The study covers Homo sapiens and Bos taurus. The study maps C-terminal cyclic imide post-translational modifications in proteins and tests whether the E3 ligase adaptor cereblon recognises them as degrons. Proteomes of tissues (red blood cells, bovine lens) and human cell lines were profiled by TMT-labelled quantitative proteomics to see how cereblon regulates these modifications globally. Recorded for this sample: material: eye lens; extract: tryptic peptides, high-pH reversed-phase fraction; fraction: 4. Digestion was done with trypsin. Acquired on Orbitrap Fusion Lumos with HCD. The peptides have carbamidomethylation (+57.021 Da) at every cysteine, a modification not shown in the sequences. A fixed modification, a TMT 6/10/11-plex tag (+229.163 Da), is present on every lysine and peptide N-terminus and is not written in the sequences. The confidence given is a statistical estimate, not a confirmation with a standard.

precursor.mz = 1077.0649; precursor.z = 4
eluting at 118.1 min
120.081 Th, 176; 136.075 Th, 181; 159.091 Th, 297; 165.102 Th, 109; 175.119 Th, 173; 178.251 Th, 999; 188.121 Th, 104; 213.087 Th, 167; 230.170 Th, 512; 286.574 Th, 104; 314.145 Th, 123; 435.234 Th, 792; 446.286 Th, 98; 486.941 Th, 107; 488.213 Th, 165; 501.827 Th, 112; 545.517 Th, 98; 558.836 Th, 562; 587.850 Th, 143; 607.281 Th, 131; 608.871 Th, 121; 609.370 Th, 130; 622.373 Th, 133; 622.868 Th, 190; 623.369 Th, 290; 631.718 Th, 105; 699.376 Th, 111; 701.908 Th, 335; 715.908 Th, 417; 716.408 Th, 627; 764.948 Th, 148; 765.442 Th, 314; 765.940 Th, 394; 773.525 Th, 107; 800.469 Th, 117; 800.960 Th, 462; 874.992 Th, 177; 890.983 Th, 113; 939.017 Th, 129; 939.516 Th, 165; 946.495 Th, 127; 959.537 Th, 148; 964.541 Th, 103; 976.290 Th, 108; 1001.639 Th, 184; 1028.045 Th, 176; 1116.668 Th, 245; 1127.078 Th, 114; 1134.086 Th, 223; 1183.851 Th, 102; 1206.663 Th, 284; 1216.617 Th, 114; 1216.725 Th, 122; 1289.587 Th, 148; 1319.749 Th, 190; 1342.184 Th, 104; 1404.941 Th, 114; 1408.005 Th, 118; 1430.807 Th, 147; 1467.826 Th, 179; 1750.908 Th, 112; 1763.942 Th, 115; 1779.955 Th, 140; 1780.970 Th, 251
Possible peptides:
- SVKVENGAWVAFEYPDFQGQQFILEKGDYPR | 90%
Mods: only the fixed ones | Precursor error: -4.9 ppm | Explained intensity: 38% | Cleavages seen: 14 of 30 | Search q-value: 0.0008 | From protein: Beta-crystallin A2 (CRYBA2, P26444) | Species: Bos taurus | Precursor neutral mass: 4304.230 Da | Order not fixed by the main ion series: S1-K3, V4-E5, N6-A8, W9-V10, F12-Y14, P15-D16, F17-Q18, G19-F22, L24-E25, G27-D28, Y29-P30
Fragment assignments:
ion	m/z
y3+	435.234
cleaved tag	230.170
immonium W	159.091
b8++ M+2	623.369
y8+	1206.663
y13+ M+1	1780.970
y17++	1134.086
y9+	1319.749
b8++ M+1	622.868
b5+	1001.639
immonium Y	136.075
y15++	1028.045
immonium F	120.081
y1+	175.119
int PDFQ	488.213
b10++	764.948
y13+	1779.955
b8++	622.373
y5+	607.281
int QGQ	314.145
b11++	800.469
b3+	773.525
y6+	964.541